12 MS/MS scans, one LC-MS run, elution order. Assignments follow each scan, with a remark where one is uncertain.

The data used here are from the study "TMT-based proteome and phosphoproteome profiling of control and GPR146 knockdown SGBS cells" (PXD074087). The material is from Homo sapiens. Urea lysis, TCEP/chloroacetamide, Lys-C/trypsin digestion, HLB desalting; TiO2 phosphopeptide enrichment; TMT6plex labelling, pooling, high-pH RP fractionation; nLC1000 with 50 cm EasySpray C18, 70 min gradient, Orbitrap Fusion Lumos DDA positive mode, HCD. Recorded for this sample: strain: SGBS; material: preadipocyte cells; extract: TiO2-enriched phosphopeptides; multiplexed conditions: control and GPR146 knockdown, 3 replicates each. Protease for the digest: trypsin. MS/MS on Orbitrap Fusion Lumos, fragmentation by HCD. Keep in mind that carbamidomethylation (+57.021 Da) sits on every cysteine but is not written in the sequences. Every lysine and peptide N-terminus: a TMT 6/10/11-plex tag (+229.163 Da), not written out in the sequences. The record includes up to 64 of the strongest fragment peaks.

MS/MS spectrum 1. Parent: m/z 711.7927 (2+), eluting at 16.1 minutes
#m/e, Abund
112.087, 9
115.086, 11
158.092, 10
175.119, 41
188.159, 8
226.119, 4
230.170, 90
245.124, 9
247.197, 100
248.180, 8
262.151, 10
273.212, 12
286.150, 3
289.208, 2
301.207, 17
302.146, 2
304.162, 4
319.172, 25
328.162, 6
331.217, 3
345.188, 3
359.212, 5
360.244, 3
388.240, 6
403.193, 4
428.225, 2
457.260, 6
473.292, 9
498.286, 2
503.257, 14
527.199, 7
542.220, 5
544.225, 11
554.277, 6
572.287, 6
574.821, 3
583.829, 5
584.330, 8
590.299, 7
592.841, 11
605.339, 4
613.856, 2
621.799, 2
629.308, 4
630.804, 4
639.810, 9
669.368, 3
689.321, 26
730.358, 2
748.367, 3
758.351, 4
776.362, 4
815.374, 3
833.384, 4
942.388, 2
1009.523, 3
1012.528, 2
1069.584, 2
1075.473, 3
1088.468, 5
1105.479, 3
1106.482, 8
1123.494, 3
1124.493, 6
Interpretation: ASSDGEGT[+79.9663]M[+15.9949]SR - 65% or ASS[+79.9663]DGEGTM[+15.9949]SR - 30%
From protein: Insulin receptor substrate 1 (IRS1, P35568)
Peaks accounted for (first sequence):
immonium R-NH3 112.087
y1-NH3 158.092
y1 175.119
cleaved tag 230.170
y2-NH3 245.124
y2 262.151
a1 273.212
b1 301.207
y3-CH4SO 345.188
a2 360.244
b2 388.240
b3-H2O 457.260
b4-H2O 572.287
b4 590.299
b5-H2O 629.308
a6 748.367
b6-H2O 758.351
b6 776.362
b7-H2O 815.374
b7 833.384

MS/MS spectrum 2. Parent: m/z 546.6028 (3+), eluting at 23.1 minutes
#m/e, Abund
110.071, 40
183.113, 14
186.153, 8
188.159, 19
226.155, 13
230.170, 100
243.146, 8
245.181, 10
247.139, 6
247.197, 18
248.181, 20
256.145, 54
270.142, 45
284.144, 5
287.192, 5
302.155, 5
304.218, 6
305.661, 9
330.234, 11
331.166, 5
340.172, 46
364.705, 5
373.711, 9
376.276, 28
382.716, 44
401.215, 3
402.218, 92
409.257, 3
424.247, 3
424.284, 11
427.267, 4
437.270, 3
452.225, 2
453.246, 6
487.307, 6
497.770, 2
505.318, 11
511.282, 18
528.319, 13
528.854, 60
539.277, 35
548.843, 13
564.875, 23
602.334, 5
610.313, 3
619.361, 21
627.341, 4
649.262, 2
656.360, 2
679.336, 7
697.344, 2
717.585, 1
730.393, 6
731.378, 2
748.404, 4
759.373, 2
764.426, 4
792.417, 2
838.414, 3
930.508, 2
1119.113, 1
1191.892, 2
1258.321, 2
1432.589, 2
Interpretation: GDHAS[+79.9663]LENEK - 99%
Error: +0.1 ppm; From protein: Raftlin (RFTN1, Q14699); Order taken from the database: S5-L6
Peaks accounted for:
immonium H 110.071
cleaved tag 230.170
b3++ 270.142
b1 287.192
b4++ 305.661
b5-H3PO4++ 340.172
y1 376.276
b2 402.218
y2-H2O 487.307
y2 505.318
a3 511.282
b3 539.277
y3-NH3 602.334
b4 610.313
y3 619.361
b5-H3PO4 679.336
y4-H2O 730.393
y4-NH3 731.378
y4 748.404
b6-H3PO4 792.417
y6-H3PO4 930.508

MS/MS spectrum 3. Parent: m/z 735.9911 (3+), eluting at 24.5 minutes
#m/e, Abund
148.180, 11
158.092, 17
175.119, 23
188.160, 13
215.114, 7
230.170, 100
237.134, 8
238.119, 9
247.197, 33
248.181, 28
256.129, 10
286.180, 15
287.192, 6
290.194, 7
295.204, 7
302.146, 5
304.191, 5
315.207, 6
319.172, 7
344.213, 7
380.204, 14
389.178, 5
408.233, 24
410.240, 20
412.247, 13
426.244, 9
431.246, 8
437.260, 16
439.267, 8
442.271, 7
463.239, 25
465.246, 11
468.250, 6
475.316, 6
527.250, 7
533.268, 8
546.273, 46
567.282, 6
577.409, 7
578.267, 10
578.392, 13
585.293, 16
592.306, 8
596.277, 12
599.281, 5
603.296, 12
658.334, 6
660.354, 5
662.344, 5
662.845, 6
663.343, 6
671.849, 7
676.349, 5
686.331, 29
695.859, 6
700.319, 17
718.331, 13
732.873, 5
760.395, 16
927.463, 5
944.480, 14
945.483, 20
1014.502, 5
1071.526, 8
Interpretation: GGSDGT[+79.9663]PRGS[+79.9663]PSPASVSSGR via the M+1 peak - 98%
From protein: Serine/threonine-protein kinase A-Raf (ARAF, P10398); Order taken from the database: T6-S10, P11-S12, S15-S17, S18-G19
Peaks accounted for:
y1-NH3 158.092
y1 175.119
y2-NH3 215.114
cleaved tag 230.170
internal SPA-H2O 238.119
internal SPA 256.129
b1 287.192
y3-NH3 302.146
y3 319.172
b2 344.213
y4-NH3 389.178
b3 431.246
b4 546.273
y6 592.306
b5 603.296
y14-H3PO4++ 662.344
y14-H3PO4++ M+1 662.845
y7 663.343
b6-H3PO4 686.331
y8 760.395
y10 944.480
y10 M+1 945.483

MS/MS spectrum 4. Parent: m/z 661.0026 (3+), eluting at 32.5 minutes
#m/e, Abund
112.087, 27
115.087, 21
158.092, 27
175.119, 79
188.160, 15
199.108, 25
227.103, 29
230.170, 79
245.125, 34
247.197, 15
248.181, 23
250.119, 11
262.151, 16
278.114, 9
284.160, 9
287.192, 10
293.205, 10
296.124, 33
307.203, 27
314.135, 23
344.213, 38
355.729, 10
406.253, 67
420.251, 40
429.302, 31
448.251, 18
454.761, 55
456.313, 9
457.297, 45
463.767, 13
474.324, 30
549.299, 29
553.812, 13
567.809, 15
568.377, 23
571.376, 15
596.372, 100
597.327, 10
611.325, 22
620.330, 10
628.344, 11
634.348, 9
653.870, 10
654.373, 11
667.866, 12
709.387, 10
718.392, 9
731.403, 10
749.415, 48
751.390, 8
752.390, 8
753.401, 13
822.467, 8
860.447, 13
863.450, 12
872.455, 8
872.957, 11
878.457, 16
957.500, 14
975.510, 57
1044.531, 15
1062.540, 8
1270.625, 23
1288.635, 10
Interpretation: GGLRPES[+79.9663]PESLTSVSR - 99%
Error: -1.0 ppm; From protein: Coiled-coil domain-containing protein 86 (CCDC86, Q9H6F5); Order taken from the database: S10-L11, S13-V14
Peaks accounted for:
immonium R-NH3 112.087
y1-NH3 158.092
y1 175.119
internal PE-CO 199.108
internal PE 227.103
cleaved tag 230.170
y2-NH3 245.125
y2 262.151
b1 287.192
internal PES-H2O 296.124
b4++ 307.203
internal PES 314.135
b2 344.213
b5++ 355.729
b6++ 420.251
a3 429.302
y4 448.251
b7-H3PO4++ 454.761
b3 457.297
y5 549.299
b9-H3PO4++ 567.809
b4-NH3 596.372
b10-H3PO4++ 611.325
prec-H3PO4+++ 628.344
b11-H3PO4++ 667.866
b12-H3PO4++ 718.392
y7-H2O 731.403
y7 749.415
b6-NH3 822.467
y8-H2O 860.447
y8 878.457
y9-H2O 957.500
y9 975.510
y10-H3PO4 1044.531
y12-H3PO4 1270.625

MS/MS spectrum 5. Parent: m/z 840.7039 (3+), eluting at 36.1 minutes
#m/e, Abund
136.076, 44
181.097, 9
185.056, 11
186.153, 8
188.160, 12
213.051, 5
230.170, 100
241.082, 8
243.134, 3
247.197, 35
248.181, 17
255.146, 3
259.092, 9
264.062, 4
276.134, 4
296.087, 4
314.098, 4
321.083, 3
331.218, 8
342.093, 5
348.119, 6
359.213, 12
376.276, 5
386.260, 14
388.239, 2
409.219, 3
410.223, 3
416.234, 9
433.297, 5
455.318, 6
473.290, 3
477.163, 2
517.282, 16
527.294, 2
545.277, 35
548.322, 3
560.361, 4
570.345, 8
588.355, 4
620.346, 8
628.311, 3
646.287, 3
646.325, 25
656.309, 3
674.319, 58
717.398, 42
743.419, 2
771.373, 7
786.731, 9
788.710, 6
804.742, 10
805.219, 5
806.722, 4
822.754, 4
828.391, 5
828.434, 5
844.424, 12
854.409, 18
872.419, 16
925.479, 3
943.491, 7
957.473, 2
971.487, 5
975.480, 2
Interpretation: EGEEPTVY[+79.9663]SDEEEPKDE - 55% or EGEEPTVYS[+79.9663]DEEEPKDE - 45%
From protein: Membrane-associated progesterone receptor component 1 (PGRMC1, O00264)
Peaks accounted for (first sequence):
immonium Y 136.076
cleaved tag 230.170
internal EE-H2O 241.082
internal EE 259.092
a1 331.218
b1 359.213
a2 388.239
b2 416.234
internal PK 455.318
internal KD 473.290
a3 517.282
b3 545.277
internal PKD 570.345
y3 620.346
a4 646.325
b4-H2O 656.309
b4 674.319
y4 717.398
b5 771.373
y5-H2O 828.434
a6 844.424
b6-H2O 854.409
b6 872.419
a7 943.491
y6-H2O 957.473
b7 971.487
y6 975.480

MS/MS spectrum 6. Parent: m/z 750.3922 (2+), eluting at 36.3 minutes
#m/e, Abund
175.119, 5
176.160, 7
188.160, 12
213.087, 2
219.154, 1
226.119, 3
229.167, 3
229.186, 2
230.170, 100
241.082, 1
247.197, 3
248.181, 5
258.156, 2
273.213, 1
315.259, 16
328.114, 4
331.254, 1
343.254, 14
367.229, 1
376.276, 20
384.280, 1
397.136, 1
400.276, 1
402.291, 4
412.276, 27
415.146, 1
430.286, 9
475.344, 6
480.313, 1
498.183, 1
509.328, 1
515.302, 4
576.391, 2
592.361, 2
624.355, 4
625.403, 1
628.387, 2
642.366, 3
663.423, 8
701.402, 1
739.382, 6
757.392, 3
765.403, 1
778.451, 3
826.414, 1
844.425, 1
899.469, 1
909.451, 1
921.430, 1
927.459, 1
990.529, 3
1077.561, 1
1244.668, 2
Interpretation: LS[+79.9663]PDDSTVK - 99%
Error: +0.8 ppm; From protein: Microtubule-associated protein 1A (MAP1A, P78559); Order taken from the database: P3-D4
Peaks accounted for:
cleaved tag 230.170
a1 315.259
internal PDD 328.114
b1 343.254
y1 376.276
b2-H3PO4 412.276
internal PDDS 415.146
y2 475.344
b3-H3PO4 509.328
y3 576.391
b4-H3PO4 624.355
y4 663.423
prec-H3PO4++ 701.402
b5-H3PO4 739.382
y5 778.451
b6-H3PO4 826.414
b7-H3PO4 927.459
y7 990.529

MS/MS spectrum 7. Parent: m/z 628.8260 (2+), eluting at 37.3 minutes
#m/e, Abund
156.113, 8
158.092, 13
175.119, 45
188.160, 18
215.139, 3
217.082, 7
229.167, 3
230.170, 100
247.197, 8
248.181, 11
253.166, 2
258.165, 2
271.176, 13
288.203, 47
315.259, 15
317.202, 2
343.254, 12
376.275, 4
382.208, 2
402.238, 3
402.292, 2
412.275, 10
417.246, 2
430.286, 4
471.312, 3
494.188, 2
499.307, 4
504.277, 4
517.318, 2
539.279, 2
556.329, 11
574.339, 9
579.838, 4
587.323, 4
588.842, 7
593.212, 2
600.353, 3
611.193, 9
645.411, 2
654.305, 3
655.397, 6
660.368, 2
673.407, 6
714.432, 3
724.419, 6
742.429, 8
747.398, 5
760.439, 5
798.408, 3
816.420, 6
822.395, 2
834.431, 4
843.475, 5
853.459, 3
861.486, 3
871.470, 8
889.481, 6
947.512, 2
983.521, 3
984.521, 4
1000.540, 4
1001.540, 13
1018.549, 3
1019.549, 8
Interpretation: LS[+79.9663]SGVSEIR - 80% or LSS[+79.9663]GVSEIR - 20%
From protein: Heat shock protein beta-1 (HSPB1, P04792)
Peaks accounted for (first sequence):
y1-NH3 158.092
y1 175.119
internal SE 217.082
cleaved tag 230.170
y2-NH3 271.176
y2 288.203
a1 315.259
b1 343.254
b2-H3PO4 412.275
y3 417.246
b3-H3PO4 499.307
y4 504.277
b4-H3PO4 556.329
prec-H3PO4++ 579.838
b4 654.305
b5-H3PO4 655.397
y6 660.368
b6-H3PO4 742.429
y7 747.398
y8-H3PO4 816.420
b6-H2O 822.395
b7-H3PO4 871.470

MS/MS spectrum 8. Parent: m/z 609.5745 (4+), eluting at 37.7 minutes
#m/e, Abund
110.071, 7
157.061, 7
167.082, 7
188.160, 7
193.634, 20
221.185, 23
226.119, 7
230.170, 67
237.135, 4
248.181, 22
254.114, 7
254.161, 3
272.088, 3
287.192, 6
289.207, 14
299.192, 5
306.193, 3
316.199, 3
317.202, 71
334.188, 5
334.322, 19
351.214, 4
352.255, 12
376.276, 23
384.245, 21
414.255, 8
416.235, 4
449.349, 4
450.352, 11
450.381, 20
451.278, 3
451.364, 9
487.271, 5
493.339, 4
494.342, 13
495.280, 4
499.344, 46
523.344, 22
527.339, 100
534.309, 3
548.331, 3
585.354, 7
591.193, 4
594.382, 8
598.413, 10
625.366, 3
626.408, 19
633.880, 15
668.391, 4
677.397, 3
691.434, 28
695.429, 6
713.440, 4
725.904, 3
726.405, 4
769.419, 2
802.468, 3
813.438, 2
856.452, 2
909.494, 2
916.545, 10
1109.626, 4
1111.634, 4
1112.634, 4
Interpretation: SPLVSSSDS[+79.9663]PPRPQPAFK - 95%
Error: +1.1 ppm; From protein: Reticulon-4 (RTN4, Q9NQC3); Order taken from the database: S6-S9, P11-R12, P13-Q14
Peaks accounted for:
internal PQ 226.119
cleaved tag 230.170
internal PR 254.161
a1 289.207
b1 317.202
internal PPR 351.214
y1 376.276
b2 414.255
a3 499.344
y2 523.344
b3 527.339
y8++ 585.354
y3 594.382
a4 598.413
y9-NH3++ 625.366
b4 626.408
y9++ 633.880
y10-H3PO4++ 668.391
y4 691.434
b5-H2O 695.429
b5 713.440
y11-H3PO4++ 725.904
y11-H3PO4++ M+1 726.405
y12-H3PO4++ 769.419
y5-NH3 802.468
y14-H3PO4++ 856.452
y6 916.545

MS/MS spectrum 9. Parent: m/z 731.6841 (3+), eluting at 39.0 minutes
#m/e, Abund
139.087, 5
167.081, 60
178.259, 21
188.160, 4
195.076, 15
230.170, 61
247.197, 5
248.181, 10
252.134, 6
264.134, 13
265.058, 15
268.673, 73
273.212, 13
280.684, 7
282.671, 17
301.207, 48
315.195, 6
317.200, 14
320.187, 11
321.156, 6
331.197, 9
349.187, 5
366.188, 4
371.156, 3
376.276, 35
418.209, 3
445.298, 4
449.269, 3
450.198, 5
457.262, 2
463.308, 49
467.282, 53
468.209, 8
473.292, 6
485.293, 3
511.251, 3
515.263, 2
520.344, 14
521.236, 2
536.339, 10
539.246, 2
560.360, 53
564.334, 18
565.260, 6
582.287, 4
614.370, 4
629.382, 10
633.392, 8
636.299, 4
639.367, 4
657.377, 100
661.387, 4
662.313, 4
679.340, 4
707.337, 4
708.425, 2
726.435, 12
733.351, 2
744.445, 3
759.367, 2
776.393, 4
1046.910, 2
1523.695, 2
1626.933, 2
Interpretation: APS[+79.9663]PPPPGSEAAPS[+79.9663]PSK via the M+1 peak - 90% or APS[+79.9663]PPPPGS[+79.9663]EAAPSPSK via the M+1 peak - 5%
From protein: Scavenger receptor class F member 2 (SCARF2, Q96GP6); Order taken from the database: P2-S3, P6-S14
Peaks accounted for (first sequence):
cleaved tag 230.170
internal PPG 252.134
a1 273.212
y3++ 280.684
b1 301.207
y4-H3PO4++ 315.195
internal PPPG 349.187
internal PGSE 371.156
y1 376.276
y2-H2O 445.298
y2 463.308
b3-H3PO4 467.282
internal PPGSE 468.209
internal PPGSEA 539.246
y3 560.360
b4-H3PO4 564.334
b3 565.260
y4-H3PO4 629.382
b5-H3PO4 661.387
b4 662.313
y5-H3PO4 726.435
b5 759.367

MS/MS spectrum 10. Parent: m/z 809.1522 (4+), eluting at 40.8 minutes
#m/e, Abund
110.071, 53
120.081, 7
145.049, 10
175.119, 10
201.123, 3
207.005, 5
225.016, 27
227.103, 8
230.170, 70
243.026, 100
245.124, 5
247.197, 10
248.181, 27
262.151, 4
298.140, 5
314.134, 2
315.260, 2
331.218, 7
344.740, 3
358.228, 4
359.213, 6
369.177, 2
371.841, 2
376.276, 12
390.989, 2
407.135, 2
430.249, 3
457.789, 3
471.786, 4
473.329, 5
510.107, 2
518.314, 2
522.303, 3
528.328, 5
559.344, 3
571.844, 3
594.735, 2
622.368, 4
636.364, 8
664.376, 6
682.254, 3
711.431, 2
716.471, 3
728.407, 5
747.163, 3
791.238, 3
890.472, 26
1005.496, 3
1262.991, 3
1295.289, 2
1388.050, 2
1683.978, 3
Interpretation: EKPELSEPSHLNGPSS[+79.9663]DPEAAFLSR via the M+1 peak - 35% or EKPELSEPSHLN[+0.9840]GPS[+79.9663]SDPEAAFLSR - 30% or EKPELSEPSHLNGPS[+79.9663]SDPEAAFLSR via the M+1 peak - 30%
From protein: Serine/threonine-protein kinase WNK1 (WNK1, Q9H4A3)
Peaks accounted for (first sequence):
immonium H 110.071
immonium F 120.081
y1 175.119
cleaved tag 230.170
y2-NH3 245.124
y2 262.151
internal PEA 298.140
internal SEP 314.134
a1 331.218
b1 359.213
internal PEAA 369.177
b4++ 471.786
y4 522.303
b5++ 528.328
b6++ 571.844
b7++ 636.364
y6 664.376
b2 716.471
b9++ 728.407
y8 890.472
y9 1005.496

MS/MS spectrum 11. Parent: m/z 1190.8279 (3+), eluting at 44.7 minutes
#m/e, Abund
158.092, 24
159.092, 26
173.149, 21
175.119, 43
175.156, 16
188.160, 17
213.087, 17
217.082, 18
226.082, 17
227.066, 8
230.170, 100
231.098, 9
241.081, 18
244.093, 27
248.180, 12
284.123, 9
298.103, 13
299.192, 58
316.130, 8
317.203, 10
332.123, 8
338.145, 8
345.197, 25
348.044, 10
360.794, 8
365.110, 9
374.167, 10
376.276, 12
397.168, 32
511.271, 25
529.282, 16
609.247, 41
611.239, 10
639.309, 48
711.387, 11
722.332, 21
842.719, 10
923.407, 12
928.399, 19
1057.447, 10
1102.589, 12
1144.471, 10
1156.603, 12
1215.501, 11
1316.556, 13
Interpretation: S[+79.9663]PDLSNQNSDQANEEWETASESSDFTSER via the M+1 peak - 80%
Peaks accounted for:
y1-NH3 158.092
immonium W 159.092
y1 175.119
internal PD 213.087
internal SE 217.082
cleaved tag 230.170
internal ET 231.098
internal DQ 244.093
internal EW 316.130
y3-NH3 374.167
b1 397.168
b3-H3PO4 511.271
b3 609.247
y5 639.309
b5-H3PO4 711.387
b4 722.332
b6 923.407
y8 928.399
y9 1057.447
y10 1144.471
y11 1215.501
y12 1316.556

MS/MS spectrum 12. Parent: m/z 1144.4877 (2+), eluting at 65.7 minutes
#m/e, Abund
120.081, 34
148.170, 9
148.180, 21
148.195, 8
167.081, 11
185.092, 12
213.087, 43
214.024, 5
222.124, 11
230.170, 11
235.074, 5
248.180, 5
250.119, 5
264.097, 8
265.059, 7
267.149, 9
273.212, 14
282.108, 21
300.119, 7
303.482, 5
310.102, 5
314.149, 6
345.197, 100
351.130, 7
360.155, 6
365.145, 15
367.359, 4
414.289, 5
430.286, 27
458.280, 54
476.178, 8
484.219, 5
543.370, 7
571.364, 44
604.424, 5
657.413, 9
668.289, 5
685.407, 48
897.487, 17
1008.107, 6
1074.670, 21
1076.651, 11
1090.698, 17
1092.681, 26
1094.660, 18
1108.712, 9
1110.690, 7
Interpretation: DILNPDSSM[+15.9949]ETS[+79.9663]PDFFF via the M+1 peak - 45%
Peaks accounted for:
immonium F 120.081
internal PD-CO 185.092
internal PD 213.087
cleaved tag 230.170
internal SM[+15.9949] 235.074
internal S[+79.9663]P 265.059
internal PDS-H2O 282.108
internal PDS 300.119
b1 345.197
internal PDF 360.155
a2 430.286
b2 458.280
a3 543.370
b3 571.364
a4 657.413
b4 685.407
b6 897.487